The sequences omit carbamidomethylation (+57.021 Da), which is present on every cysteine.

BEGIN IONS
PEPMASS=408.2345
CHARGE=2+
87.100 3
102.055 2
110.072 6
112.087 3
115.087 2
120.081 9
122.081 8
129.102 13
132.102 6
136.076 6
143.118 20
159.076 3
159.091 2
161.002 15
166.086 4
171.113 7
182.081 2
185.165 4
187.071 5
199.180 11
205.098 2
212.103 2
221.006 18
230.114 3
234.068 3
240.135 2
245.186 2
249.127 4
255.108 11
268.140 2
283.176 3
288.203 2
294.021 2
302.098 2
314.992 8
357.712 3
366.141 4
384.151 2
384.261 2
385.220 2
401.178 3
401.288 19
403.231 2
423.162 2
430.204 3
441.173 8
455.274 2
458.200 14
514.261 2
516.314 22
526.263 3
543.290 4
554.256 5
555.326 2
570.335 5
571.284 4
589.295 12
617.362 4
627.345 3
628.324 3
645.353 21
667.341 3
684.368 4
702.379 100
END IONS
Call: IGEDRLL - high, 99%
Modified residues: none; Mass error: -0.5 ppm; Source protein: T-complex protein 1 subunit beta (cct-2, P47207); Measured neutral mass: 814.454 Da; Peptide ends: one end was not made by the enzyme
Peak identities: 702.379 (y6), 516.314 (y4), 645.353 (y5), 143.118 (a2), 401.288 (y3), 458.200 (internal GEDR), 171.113 (b2), 132.102 (y1), 187.071 (internal GE), 554.256 (b5-17), 684.368 (b6), 543.290 (a5), 571.284 (b5), 628.324 (y5-17), 627.345 (y5-18), 667.341 (b6-17), 112.087 (imm(R-17)), 159.076 (internal GE-28), 401.178 (internal EDR), 384.261 (y3-17), 302.098 (internal GED), 245.186 (y2), 385.220 (internal DRL), 514.261 (internal EDRL), 102.055 (imm(E))

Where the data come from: This sample is of Caenorhabditis elegans origin. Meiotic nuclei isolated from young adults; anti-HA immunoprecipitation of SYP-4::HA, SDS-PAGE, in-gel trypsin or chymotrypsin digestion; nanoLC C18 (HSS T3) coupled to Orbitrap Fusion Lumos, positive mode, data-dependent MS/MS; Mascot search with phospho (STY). Experimental condition: strain: syp-4::ha(ie29); gfp::cosa-1(meIs8); genotype: HA-tagged SYP-4, GFP-tagged COSA-1; material: meiotic nuclei from germline; time: young adult (48 hours after L1); medium: peptone-enriched nematode growth medium with E. coli OP50; treatment: bait: anti-HA antibody (SYP-4::HA); extract: anti-HA immunoprecipitation, in-gel digestion. Proteolytic enzyme: chymotrypsin.